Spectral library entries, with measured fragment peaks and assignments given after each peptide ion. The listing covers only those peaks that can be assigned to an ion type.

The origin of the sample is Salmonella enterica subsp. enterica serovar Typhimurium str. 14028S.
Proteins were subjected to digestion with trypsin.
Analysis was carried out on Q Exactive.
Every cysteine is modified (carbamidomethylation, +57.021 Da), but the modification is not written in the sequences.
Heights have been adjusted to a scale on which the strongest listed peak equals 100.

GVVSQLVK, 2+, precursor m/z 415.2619
147.113	2	y1
157.097	12	b2
216.099	2	internal-SQ
256.165	3	b3
329.183	4	internal-SQL
337.217	7	y6++
359.268	3	y3
428.250	9	internal-VSQL
574.355	52	y5
673.424	100	y6
Est. probability: 0.98